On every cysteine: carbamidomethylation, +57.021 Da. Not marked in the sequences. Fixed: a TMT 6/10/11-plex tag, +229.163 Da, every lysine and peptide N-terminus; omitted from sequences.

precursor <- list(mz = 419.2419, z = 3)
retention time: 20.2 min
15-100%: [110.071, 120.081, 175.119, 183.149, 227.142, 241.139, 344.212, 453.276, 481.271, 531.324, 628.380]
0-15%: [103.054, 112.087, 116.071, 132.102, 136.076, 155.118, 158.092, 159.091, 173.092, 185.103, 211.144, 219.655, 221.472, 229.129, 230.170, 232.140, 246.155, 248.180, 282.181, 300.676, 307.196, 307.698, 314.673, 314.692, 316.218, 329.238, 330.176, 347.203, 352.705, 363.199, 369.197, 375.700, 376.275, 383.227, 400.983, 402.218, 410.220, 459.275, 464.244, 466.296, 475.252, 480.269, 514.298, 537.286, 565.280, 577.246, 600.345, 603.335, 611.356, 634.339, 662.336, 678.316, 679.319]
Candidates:
* NHFPLATAR (confidence 0.99)
Modified residues: only the fixed ones
Formula: C54[13C]4H91N16[15N]O14
Calculated mass: 1254.7036 Da
Cleavages seen: 7 of 8
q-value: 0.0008
Residues whose order the peaks leave open: L5-A6
Peaks accounted for: 175.119 -> y1 +R; 246.155 -> y2 +A; 347.203 -> y3 +T; 531.324 -> y5 +LA; 628.380 -> y6 +P; 314.692 -> y6²⁺; 344.212 -> b1 +N; 481.271 -> b2 +H; 241.139 -> b2²⁺; 314.673 -> b3²⁺ +F; 363.199 -> b4²⁺ +P; 158.092 -> y1-NH3; 229.129 -> y2-NH3; 330.176 -> y3-NH3; 514.298 -> y5-NH3; 611.356 -> y6-NH3; 464.244 -> b2-NH3; 316.218 -> a1; 453.276 -> a2; 600.345 -> a3; 173.092 -> internal-AT; 183.149 -> internal-PL-CO; 211.144 -> internal-PL; 282.181 -> internal-PLA; 383.227 -> internal-PLAT; 110.071 -> immonium H; 112.087 -> immonium R-NH3; 120.081 -> immonium F; 230.170 -> whole tag

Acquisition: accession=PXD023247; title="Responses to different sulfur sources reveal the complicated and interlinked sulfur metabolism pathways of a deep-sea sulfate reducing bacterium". Taxonomy: Oceanidesulfovibrio marinus. Conditions of this sample: run type: fraction series; strain: CS1; material: cells. Peptides were generated by digestion with trypsin. MS2 spectra: HCD, acquired on Q Exactive Plus.